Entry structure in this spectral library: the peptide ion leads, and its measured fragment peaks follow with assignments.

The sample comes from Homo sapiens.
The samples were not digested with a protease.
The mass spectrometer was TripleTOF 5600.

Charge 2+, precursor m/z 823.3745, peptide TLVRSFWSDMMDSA
104.055=115 (imm(M))
120.084=148
136.076=127
177.088=92 (y2)
187.148=106 (a2)
203.070=100
215.139=131 (b2)
247.077=91
257.200=72
274.104=86 (y3-H2O)
334.109=96 (int(SDM))
405.149=57 (y4-H2O)
557.334=71 (b5)
676.437=60
704.404=80 (b6)
704.419=68
704.436=97
862.493=88 (a7)
862.509=135
878.427=112
890.477=126
890.496=201 (b7)
949.535=62 (a8)
977.505=76
977.528=80 (b8)
1020.566=81
1092.533=681 (b9)
1092.563=999
1092.619=109
1223.557=218
1223.602=319 (b10)
1223.628=104
1326.641=115 (a11)
1326.680=57
1354.625=182 (b11)
1354.655=135
1354.688=77
1469.618=92
1469.645=76 (b12)
1469.675=187
Assignment confidence: 0.99

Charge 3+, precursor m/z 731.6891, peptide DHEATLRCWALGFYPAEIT
120.082=423 (imm(F))
136.077=589 (imm(Y))
141.106=171
169.100=340 (int(PA))
215.138=203 (y2-H2O)
233.145=178 (y2)
253.094=792 (b2)
298.140=999 (int(PAE))
382.133=270 (b3)
411.223=150 (int(PAEI))
530.276=161 (y5)
592.276=374 (b10(2+))
677.328=756 (b12(2+))
736.861=311
750.854=693 (b13(2+))
832.364=203
832.385=495 (b14(2+))
832.398=468
980.954=422 (b17(2+))
980.981=177
1084.511=146 (a9)
1101.568=160
1112.493=215 (b9)
1183.483=183
1183.512=175
1183.528=276 (b10)
1183.557=186
1296.581=149
1296.604=467 (b11)
1296.642=250
1335.614=148 (b12-H2O)
1353.556=162
1353.608=298
1353.631=353 (b12)
1353.655=541
1353.684=500
1472.681=229
1472.701=247
1472.728=302
1500.782=280
Assignment confidence: 0.99

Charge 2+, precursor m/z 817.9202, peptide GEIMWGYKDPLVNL
120.080=819
136.073=920 (imm(Y))
141.101=282
155.081=321
159.091=287 (imm(W))
201.145=301
246.147=874 (y2)
257.200=687
259.129=310
300.143=283
300.152=999 (b3)
300.160=891
373.140=466
423.172=469
425.245=647 (int(DPLV))
451.230=437
457.232=291
464.206=304
504.198=331
635.247=307
773.403=360
773.417=405
1018.538=345
1018.547=299
1018.557=299 (y9)
1018.572=536
1080.482=639 (b9)
1080.494=408
1080.504=304
1090.520=296
1177.552=395 (b10)
1204.640=446 (y10)
1204.667=406
1290.597=320
1290.613=280 (b11)
1290.631=590
1389.672=328
1389.688=518 (b12)
1389.712=282
1773.924=460
Assignment confidence: 0.99